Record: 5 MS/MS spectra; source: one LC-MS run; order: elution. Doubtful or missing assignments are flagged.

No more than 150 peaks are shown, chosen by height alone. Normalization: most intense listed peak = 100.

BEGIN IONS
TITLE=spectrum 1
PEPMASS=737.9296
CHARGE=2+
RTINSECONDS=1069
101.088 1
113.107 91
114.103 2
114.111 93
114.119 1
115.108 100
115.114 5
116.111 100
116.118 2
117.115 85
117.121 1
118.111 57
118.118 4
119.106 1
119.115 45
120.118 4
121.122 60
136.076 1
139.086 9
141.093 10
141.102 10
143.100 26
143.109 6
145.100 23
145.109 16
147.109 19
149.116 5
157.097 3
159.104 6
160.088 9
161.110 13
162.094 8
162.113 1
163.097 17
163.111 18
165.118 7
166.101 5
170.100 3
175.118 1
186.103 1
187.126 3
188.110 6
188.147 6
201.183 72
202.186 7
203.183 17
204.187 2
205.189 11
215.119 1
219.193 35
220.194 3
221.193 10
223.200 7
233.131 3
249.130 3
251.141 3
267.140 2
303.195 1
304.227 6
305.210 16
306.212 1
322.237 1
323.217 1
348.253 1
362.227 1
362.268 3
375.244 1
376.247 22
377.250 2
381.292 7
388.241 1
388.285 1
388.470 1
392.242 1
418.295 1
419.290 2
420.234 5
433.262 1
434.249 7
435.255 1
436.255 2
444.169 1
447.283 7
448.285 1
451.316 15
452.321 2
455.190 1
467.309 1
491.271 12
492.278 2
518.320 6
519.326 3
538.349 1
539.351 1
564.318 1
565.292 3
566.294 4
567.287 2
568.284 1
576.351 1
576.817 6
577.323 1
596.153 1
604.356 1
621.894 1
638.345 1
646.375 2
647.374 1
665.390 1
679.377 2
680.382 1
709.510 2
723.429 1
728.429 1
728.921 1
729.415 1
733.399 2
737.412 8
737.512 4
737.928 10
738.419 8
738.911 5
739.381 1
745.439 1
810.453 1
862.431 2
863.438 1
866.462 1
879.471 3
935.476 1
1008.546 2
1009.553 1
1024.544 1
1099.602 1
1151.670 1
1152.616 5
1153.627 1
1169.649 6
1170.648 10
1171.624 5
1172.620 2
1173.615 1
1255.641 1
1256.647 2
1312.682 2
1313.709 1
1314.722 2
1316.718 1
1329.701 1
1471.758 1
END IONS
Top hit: (itraq8)-AAAFSNSAK(itraq8)
Assignment confidence: likely
Fragment annotation:
* 113.107 = tag reporter
* 114.103 = tag reporter
* 114.111 = tag reporter
* 114.119 = tag reporter
* 115.108 = tag reporter
* 115.114 = tag reporter
* 116.111 = tag reporter
* 116.118 = tag reporter
* 117.115 = tag reporter
* 117.121 = tag reporter
* 118.111 = tag reporter
* 118.118 = tag reporter
* 119.106 = tag reporter
* 119.115 = tag reporter
* 120.118 = tag reporter
* 121.122 = tag reporter
* 305.210 = whole tag
* 306.212 = whole tag isotope
* 348.253 = a(1)
* 376.247 = b(1)
* 377.250 = b(1) isotope
* 419.290 = a(2)
* 447.283 = b(2)
* 448.285 = b(2) isotope
* 451.316 = y(1)
* 452.321 = y(1) isotope
* 518.320 = b(3)
* 519.326 = b(3) isotope
* 665.390 = b(4)
* 723.429 = y(4)
* 728.921 = prec-H2O 2+
* 729.415 = prec-NH3 2+
* 737.928 = prec 2+
* 810.453 = y(5)
* 866.462 = b(6)
* 935.476 = b(7)-H2O
* 1024.544 = b(8)
* 1099.602 = y(8)

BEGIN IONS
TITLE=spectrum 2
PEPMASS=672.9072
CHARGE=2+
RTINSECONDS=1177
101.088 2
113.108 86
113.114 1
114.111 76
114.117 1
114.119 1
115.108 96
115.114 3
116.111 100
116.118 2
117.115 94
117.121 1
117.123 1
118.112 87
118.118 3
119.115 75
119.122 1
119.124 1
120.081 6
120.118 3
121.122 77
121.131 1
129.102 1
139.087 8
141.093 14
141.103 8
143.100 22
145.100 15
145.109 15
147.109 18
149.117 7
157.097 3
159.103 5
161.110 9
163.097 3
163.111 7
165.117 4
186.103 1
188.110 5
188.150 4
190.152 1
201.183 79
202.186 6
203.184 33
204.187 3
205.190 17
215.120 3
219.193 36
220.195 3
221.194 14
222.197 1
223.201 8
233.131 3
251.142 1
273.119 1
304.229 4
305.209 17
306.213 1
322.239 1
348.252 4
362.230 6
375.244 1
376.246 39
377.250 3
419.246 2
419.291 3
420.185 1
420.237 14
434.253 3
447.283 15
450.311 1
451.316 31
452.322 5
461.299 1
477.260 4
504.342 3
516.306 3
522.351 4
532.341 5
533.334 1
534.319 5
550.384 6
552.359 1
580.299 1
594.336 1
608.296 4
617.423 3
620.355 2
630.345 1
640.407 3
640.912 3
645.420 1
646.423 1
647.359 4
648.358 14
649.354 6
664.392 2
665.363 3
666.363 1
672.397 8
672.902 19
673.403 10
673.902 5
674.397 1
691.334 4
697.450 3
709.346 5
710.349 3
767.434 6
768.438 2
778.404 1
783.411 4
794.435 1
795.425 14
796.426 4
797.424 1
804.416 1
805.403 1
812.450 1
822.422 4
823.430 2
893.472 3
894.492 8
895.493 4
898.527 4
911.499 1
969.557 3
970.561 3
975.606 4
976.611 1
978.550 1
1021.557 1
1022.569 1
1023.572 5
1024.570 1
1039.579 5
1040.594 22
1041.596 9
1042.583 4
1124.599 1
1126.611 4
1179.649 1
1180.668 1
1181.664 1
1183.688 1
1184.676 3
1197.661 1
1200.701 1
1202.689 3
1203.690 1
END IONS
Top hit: (itraq8)-AASNFVK(itraq8)
Assignment confidence: likely
Fragment annotation:
* 113.108 = tag reporter
* 113.114 = tag reporter
* 114.111 = tag reporter
* 114.117 = tag reporter
* 114.119 = tag reporter
* 115.108 = tag reporter
* 115.114 = tag reporter
* 116.111 = tag reporter
* 116.118 = tag reporter
* 117.115 = tag reporter
* 117.121 = tag reporter
* 118.112 = tag reporter
* 118.118 = tag reporter
* 119.115 = tag reporter
* 119.122 = tag reporter
* 120.118 = tag reporter
* 121.122 = tag reporter
* 273.119 = internal ASN
* 305.209 = whole tag
* 306.213 = whole tag isotope
* 348.252 = a(1)
* 376.246 = b(1)
* 377.250 = b(1) isotope
* 419.291 = a(2)
* 420.185 = internal ASNF
* 447.283 = b(2)
* 451.316 = y(1)
* 452.322 = y(1) isotope
* 516.306 = b(3)-H2O
* 534.319 = b(3)
* 550.384 = y(2)
* 630.345 = b(4)-H2O
* 648.358 = b(4)
* 664.392 = prec-NH3 2+
* 672.902 = prec 2+
* 673.403 = prec 2+ isotope
* 673.902 = prec 2+ 2nd isotope
* 697.450 = y(3)
* 767.434 = a(5)
* 768.438 = a(5) isotope
* 778.404 = b(5)-NH3
* 795.425 = b(5)
* 796.426 = b(5) isotope
* 797.424 = b(5) 2nd isotope
* 894.492 = b(6)
* 895.493 = b(6) isotope
* 898.527 = y(5)
* 969.557 = y(6)
* 970.561 = y(6) isotope

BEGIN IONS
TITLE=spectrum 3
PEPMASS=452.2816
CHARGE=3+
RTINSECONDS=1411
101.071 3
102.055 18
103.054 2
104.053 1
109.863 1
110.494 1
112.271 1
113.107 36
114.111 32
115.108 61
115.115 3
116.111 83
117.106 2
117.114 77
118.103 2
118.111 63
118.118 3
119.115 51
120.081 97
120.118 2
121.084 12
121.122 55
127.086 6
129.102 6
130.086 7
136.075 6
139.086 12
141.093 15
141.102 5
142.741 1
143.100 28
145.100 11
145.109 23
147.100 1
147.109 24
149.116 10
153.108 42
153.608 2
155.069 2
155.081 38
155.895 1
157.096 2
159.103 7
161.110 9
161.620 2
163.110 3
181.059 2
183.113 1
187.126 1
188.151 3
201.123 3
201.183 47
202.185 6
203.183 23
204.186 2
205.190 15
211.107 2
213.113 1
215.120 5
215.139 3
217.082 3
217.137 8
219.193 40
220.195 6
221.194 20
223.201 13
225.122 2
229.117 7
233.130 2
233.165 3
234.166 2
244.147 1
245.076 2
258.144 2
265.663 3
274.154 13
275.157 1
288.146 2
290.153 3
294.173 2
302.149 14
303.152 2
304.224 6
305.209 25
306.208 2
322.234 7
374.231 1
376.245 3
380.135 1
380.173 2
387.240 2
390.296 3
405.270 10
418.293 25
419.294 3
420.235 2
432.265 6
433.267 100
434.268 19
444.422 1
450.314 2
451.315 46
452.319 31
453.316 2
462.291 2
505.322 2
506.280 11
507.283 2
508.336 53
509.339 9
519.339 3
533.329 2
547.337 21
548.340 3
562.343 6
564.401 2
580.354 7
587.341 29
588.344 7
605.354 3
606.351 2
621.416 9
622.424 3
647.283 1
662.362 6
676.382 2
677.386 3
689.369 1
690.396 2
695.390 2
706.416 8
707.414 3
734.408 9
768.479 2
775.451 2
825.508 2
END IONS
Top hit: (itraq8)-QPGFLGK(itraq8)
Assignment confidence: likely
Fragment annotation:
* 101.071 = imm. Q
* 113.107 = tag reporter
* 114.111 = tag reporter
* 115.108 = tag reporter
* 115.115 = tag reporter
* 116.111 = tag reporter
* 117.106 = tag reporter
* 117.114 = tag reporter
* 118.103 = tag reporter
* 118.111 = tag reporter
* 118.118 = tag reporter
* 119.115 = tag reporter
* 120.118 = tag reporter
* 121.122 = tag reporter
* 302.149 = internal PGF
* 303.152 = internal PGF isotope
* 305.209 = whole tag
* 405.270 = a(1)
* 433.267 = b(1)
* 434.268 = b(1) isotope
* 508.336 = y(2)
* 509.339 = y(2) isotope
* 587.341 = b(3)
* 588.344 = b(3) isotope
* 621.416 = y(3)
* 622.424 = y(3) isotope
* 706.416 = a(4)
* 707.414 = a(4) isotope
* 734.408 = b(4)
* 768.479 = y(4)
* 825.508 = y(5)

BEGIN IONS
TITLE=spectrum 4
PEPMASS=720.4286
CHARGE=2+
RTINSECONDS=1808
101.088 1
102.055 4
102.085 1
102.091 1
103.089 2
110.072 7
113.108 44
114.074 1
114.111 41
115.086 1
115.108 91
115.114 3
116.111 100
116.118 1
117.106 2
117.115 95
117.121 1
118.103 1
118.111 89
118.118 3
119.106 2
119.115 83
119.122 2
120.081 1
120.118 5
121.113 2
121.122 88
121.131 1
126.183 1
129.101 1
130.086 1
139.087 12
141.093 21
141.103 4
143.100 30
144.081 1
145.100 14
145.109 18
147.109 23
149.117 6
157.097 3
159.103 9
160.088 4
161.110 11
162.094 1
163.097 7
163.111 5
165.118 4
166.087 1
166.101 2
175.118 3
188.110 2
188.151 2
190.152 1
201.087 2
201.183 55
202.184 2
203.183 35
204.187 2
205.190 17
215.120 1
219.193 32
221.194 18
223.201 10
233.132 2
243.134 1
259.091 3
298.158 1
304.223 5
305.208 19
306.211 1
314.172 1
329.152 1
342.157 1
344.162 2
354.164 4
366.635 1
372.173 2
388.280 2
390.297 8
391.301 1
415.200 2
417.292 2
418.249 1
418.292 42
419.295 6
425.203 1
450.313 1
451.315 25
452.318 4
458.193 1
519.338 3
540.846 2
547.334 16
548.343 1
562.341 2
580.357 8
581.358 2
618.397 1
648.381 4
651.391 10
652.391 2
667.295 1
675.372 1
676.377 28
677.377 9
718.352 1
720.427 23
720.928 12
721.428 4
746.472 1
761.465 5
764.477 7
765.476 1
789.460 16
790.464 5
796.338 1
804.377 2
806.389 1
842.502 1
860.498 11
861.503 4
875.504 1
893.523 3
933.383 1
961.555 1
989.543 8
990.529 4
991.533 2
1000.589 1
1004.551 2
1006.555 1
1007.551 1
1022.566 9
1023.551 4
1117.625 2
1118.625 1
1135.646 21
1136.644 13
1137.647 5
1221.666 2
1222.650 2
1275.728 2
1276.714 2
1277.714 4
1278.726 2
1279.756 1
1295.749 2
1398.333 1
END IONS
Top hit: (itraq8)-IEELAEK(itraq8)
Assignment confidence: very likely
Precursor error: -4.6 ppm
Fragment annotation:
* 102.055 = imm. E
* 113.108 = tag reporter
* 114.111 = tag reporter
* 115.108 = tag reporter
* 115.114 = tag reporter
* 116.111 = tag reporter
* 116.118 = tag reporter
* 117.106 = tag reporter
* 117.115 = tag reporter
* 117.121 = tag reporter
* 118.103 = tag reporter
* 118.111 = tag reporter
* 118.118 = tag reporter
* 119.106 = tag reporter
* 119.115 = tag reporter
* 119.122 = tag reporter
* 120.118 = tag reporter
* 121.113 = tag reporter
* 121.122 = tag reporter
* 305.208 = whole tag
* 306.211 = whole tag isotope
* 354.164 = internal EEL-H2O
* 372.173 = internal EEL
* 390.297 = a(1)
* 391.301 = a(1) isotope
* 418.292 = b(1)
* 419.295 = b(1) isotope
* 451.315 = y(1)
* 452.318 = y(1) isotope
* 519.338 = a(2)
* 547.334 = b(2)
* 548.343 = b(2) isotope
* 562.341 = y(2)-H2O
* 580.357 = y(2)
* 581.358 = y(2) isotope
* 648.381 = a(3)
* 651.391 = y(3)
* 652.391 = y(3) isotope
* 676.377 = b(3)
* 677.377 = b(3) isotope
* 720.427 = prec 2+
* 720.928 = prec 2+ isotope
* 721.428 = prec 2+ 2nd isotope
* 746.472 = y(4)-H2O
* 761.465 = a(4)
* 764.477 = y(4)
* 765.476 = y(4) isotope
* 789.460 = b(4)
* 790.464 = b(4) isotope
* 860.498 = b(5)
* 861.503 = b(5) isotope
* 875.504 = y(5)-H2O
* 893.523 = y(5)
* 989.543 = b(6)
* 1004.551 = y(6)-H2O
* 1022.566 = y(6)

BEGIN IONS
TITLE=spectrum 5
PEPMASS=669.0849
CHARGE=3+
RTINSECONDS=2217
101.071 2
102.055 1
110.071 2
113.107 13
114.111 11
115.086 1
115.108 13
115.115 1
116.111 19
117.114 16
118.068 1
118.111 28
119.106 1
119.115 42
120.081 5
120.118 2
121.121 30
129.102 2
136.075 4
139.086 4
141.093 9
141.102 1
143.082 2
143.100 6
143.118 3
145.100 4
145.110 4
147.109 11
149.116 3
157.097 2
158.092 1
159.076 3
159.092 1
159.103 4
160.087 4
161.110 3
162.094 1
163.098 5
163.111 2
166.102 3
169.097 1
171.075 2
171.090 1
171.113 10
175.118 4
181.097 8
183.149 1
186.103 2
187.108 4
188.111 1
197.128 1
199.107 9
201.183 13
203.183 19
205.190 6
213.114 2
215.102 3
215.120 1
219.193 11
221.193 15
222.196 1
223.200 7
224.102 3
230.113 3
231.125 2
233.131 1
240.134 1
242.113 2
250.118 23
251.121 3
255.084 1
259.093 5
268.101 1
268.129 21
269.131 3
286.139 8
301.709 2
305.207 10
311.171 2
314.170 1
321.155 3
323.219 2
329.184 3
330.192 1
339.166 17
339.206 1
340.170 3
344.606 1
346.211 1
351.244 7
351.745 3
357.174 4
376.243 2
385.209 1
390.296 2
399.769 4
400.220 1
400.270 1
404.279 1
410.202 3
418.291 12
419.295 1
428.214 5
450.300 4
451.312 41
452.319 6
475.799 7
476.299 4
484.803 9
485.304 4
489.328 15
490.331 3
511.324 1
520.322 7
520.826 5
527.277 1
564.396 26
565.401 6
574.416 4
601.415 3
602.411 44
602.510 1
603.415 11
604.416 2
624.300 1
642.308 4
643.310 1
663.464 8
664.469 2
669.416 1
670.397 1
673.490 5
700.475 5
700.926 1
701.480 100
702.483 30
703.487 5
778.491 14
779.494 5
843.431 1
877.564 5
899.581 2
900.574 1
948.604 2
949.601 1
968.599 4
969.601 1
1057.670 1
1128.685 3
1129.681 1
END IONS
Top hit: (itraq8)-IALVPTSAAVDVIK(itraq8)
Assignment confidence: near certain
Precursor error: -5.8 ppm
Fragment annotation:
* 113.107 = tag reporter
* 114.111 = tag reporter
* 115.086 = internal AA-CO
* 115.108 = tag reporter
* 115.115 = tag reporter
* 116.111 = tag reporter
* 117.114 = tag reporter
* 118.111 = tag reporter
* 119.106 = tag reporter
* 119.115 = tag reporter
* 120.118 = tag reporter
* 121.121 = tag reporter
* 143.082 = internal AA
* 143.118 = internal AV-CO
* 159.076 = internal SA
* 171.113 = internal AV
* 181.097 = internal PT-H2O
* 187.108 = internal VD-CO
* 188.111 = internal VD-CO isotope
* 197.128 = internal VP
* 199.107 = internal PT
* 215.102 = internal VD
* 230.113 = internal SAA
* 268.129 = internal PTS-H2O
* 269.131 = internal PTS-H2O isotope
* 286.139 = internal PTS
* 305.207 = whole tag
* 314.170 = internal VDV
* 357.174 = internal PTSA
* 390.296 = a(1)
* 418.291 = b(1)
* 419.295 = b(1) isotope
* 451.312 = y(1)
* 452.319 = y(1) isotope
* 489.328 = b(2)
* 490.331 = b(2) isotope
* 527.277 = internal PTSAAV
* 564.396 = y(2)
* 565.401 = y(2) isotope
* 574.416 = a(3)
* 602.411 = b(3)
* 603.415 = b(3) isotope
* 604.416 = b(3) 2nd isotope
* 663.464 = y(3)
* 664.469 = y(3) isotope
* 673.490 = a(4)
* 701.480 = b(4)
* 702.483 = b(4) isotope
* 703.487 = b(4) 2nd isotope
* 778.491 = y(4)
* 779.494 = y(4) isotope
* 877.564 = y(5)
* 899.581 = b(6)
* 948.604 = y(6)
* 949.601 = y(6) isotope
* 968.599 = b(7)-H2O
* 969.601 = b(7)-H2O isotope
* 1128.685 = b(9)
* 1129.681 = b(9) isotope

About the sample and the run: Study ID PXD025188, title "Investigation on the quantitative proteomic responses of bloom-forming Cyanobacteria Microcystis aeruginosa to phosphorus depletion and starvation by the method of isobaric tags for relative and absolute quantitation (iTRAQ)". The biological source of the sample is Microcystis aeruginosa. Cells ground in liquid nitrogen, TCA/acetone precipitation, SDT lysis, FASP trypsin digestion, 8-plex iTRAQ labelling, pooled, SCX fractionation into 15 fractions, C18 nanoLC-MS/MS (60 min) on Q Exactive, positive mode, top-10 HCD. Recorded for this sample: strain: FACHB-905; material: cells; medium: BG-11 with varied phosphorus; time: 7 days; mixed conditions: phosphorus 5.4 mg/L (2 replicates), 0.054 mg/L (3 replicates), 0 mg/L (3 replicates); fraction: SCX fraction 8. Proteins were digested with trypsin. Data were collected with HCD fragmentation on Q Exactive HF.